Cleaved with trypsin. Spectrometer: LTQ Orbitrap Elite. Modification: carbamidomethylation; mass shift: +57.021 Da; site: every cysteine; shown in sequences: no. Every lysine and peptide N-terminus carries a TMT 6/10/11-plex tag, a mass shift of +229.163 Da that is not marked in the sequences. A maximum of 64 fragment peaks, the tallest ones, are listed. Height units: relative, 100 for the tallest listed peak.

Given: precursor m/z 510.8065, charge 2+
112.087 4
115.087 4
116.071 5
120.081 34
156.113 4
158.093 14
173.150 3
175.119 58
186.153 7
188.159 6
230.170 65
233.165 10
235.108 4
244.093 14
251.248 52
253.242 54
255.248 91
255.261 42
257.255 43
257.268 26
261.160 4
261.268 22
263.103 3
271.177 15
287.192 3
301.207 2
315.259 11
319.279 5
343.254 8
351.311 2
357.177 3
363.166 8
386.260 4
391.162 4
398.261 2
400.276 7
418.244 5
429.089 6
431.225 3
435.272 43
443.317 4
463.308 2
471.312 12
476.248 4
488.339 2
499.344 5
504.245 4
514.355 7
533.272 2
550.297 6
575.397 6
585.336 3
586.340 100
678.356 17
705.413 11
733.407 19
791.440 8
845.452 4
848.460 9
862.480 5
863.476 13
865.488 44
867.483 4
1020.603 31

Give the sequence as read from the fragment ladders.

The precursor has m/z 510.8065 and charge 2+, which gives a neutral mass of 1019.598 Da.

y ions read from the C-terminal end; the starting point is water plus a proton (19.018):
y1 175.119: +156.101 = R
y3 435.272: +260.153 = a gap that could be F + L/I
y4 550.297: +115.025 = D
y? 678.356: +128.059 = a gap that could be Q, or A + G
The whole peptide (MH+) lies 342.25 above the last y ion, matching L/I with the terminal +229.16

Reading the b ions from the N-terminus, with a proton (1.007) as the start:
b1 343.254: +342.247 = L/I with the terminal +229.16
b2 400.276: +57.022 = G
b3 471.312: +71.036 = A
b4 586.340: +115.028 = D
b5 733.407: +147.067 = F
From the last b ion to the whole peptide (MH+ - H2O): 269.19 = a gap that could be L/I + R

Across the two ladders, b 733.407 to the complement of y 175.119: 113.09 = L/I

We match the spectrum to IGADFLR, calculated mass 1019.597 Da. Note that the steps do not separate L from I.

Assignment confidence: 99%
Ion assignments:
mz,ion
112.087,immonium R-NH3
120.081,immonium F
158.093,y1-NH3
175.119,y1
230.170,intact tag
244.093,int GAD
271.177,y2-NH3
315.259,a1
343.254,b1
391.162,int GADF
400.276,b2
418.244,y3-NH3
435.272,y3
443.317,a3
471.312,b3
533.272,y4-NH3
550.297,y4
586.340,b4
678.356,y6
705.413,a5
733.407,b5
1020.603,prec